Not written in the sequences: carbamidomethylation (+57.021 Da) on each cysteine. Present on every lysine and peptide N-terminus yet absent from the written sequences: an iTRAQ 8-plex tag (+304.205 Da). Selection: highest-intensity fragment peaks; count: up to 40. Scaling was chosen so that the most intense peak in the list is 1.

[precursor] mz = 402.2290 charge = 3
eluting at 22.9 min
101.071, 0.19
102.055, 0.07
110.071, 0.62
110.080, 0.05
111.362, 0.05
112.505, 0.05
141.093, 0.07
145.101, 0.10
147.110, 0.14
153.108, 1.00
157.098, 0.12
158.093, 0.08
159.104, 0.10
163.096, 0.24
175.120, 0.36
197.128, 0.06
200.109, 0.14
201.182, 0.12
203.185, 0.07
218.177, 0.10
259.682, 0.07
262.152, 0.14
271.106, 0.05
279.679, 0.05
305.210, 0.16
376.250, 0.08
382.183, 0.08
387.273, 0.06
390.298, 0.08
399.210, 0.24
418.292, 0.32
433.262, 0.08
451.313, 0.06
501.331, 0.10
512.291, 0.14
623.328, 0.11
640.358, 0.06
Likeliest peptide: IM(ox)QIHSR
Confidence: 0.99
Chemical formula: C44[13C]7H89N16[15N]O14S
Calculated monoisotopic mass: 1203.6701 Da
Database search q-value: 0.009
Protein: Proteasome 26S subunit, ATPase 3 (PSMC3, A0A452E356)
Protein's organism: Capra hircus
Stretches of unproven order: none
Fragment annotation: imm. Q 101.071 | imm. H 110.071 | y1-NH3 158.093 | y1 175.120 | y3++ 200.109 | y2 262.152 | y3-NH3 382.183 | a1 390.298 | y3 399.210 | b1 418.292 | y4 512.291 | y5-NH3 623.328 | y5 640.358

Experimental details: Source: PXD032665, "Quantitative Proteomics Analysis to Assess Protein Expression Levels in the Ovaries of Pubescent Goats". Sampled organism(s): Capra hircus. Experimental condition: strain: Anhui white goat; material: ovary; itraq mix: prepubertal and pubertal ovaries. Cleavage enzyme: trypsin. Run on Q Exactive HF.